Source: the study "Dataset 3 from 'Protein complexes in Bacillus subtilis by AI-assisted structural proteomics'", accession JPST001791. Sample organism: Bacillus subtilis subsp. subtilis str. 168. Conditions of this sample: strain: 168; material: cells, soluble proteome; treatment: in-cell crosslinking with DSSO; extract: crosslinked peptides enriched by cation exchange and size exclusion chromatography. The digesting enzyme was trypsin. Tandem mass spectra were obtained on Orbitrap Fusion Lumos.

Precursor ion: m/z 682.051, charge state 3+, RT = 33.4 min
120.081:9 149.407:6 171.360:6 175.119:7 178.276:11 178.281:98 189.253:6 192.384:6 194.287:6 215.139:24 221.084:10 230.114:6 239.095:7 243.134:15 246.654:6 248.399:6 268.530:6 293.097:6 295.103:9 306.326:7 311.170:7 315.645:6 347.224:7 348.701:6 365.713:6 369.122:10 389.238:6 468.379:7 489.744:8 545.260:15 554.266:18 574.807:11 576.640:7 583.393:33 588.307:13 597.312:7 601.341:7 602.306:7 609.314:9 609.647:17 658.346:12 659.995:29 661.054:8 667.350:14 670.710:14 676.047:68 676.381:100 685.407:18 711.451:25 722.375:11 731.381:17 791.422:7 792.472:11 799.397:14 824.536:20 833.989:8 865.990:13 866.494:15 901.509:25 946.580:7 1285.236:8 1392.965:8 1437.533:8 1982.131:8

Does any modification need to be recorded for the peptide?
Affirmative: oxidation on M4.

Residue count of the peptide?
18 residues.

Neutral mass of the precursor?
Neutral mass: 2043.131 Da; formula: (m/z − 1.00728) × 3.

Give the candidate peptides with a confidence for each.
{"ELAM(ox)TIHTHGIIQPIVVR": 0.99}

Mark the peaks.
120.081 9 ?
149.407 6 ?
171.360 6 ?
175.119 7 y1
178.276 11 ?
178.281 98 ?
189.253 6 ?
192.384 6 ?
194.287 6 ?
215.139 24 a2
221.084 10 ?
230.114 6 ?
239.095 7 ?
243.134 15 b2
246.654 6 ?
248.399 6 ?
268.530 6 ?
293.097 6 ?
295.103 9 ?
306.326 7 ?
311.170 7 ?
315.645 6 ?
347.224 7 ?
348.701 6 ?
365.713 6 ?
369.122 10 ?
389.238 6 ?
468.379 7 ?
489.744 8 ?
545.260 15 b10-H2O 2+
554.266 18 b10 2+
574.807 11 ?
576.640 7 ?
583.393 33 y5
588.307 13 ?
597.312 7 ?
601.341 7 y16 3+
602.306 7 ?
609.314 9 ?
609.647 17 ?
658.346 12 b12-H2O 2+
659.995 29 ?
661.054 8 ?
667.350 14 b12 2+
670.710 14 ?
676.047 68 parent-H2O 3+
676.381 100 parent-NH3 3+
685.407 18 y12 2+
711.451 25 y6
722.375 11 b13-H2O 2+
731.381 17 b13 2+
791.422 7 ?
792.472 11 y14 2+
799.397 14 ?
824.536 20 y7
833.989 8 y15-CH4SO 2+
865.990 13 y15 2+
866.494 15 y15 2+ 13C
901.509 25 y16 2+
946.580 7 ?
1285.236 8 ?
1392.965 8 ?
1437.533 8 ?
1982.131 8 ?